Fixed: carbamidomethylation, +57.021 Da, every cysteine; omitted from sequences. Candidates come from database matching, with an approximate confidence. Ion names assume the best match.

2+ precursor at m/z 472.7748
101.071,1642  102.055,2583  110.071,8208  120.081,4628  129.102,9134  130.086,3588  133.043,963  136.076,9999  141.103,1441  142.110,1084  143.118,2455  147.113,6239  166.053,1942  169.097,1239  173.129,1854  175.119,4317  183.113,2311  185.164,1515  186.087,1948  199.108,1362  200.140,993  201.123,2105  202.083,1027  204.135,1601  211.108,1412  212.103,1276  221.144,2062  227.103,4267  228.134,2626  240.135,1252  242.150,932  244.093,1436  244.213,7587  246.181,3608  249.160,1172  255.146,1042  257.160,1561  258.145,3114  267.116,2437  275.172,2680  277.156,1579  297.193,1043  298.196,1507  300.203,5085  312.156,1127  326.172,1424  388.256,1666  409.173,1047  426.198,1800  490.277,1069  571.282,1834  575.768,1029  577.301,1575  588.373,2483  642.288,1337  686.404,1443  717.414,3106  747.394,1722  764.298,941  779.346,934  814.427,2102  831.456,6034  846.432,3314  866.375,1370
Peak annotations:
101.071 Q immonium
102.055 E immonium
129.102 y1-H2O
130.086 y1-NH3
147.113 y1
200.140 a2
211.108 b2-NH3
228.134 b2
257.160 y2-H2O
258.145 y2-NH3
275.172 y2
388.256 y3
426.198 b4-H2O
588.373 y5
717.414 y6
814.427 y7-NH3
831.456 y7
Call: INESLIQK
Estimated probability: 99%
Mods: none
Elemental formula: C41H73N11O14
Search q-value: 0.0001
Protein: Uncharacterized protein (EHI_112850, C4M9M4)
Location: 144-151
Protein's organism: Entamoeba histolytica
Neutral mass: 943.535 Da

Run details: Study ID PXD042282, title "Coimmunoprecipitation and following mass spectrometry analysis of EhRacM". Sample origin: Entamoeba histolytica HM-1:IMSS. Sample conditions: strain: HM-1:IMSS; material: trophozoites; genotype: HA-EhRacM overexpression; treatment: DSP crosslinking; medium: BIS medium; extract: anti-HA co-immunoprecipitation eluate. The protease here was trypsin. The peptides were measured on Orbitrap Fusion Lumos.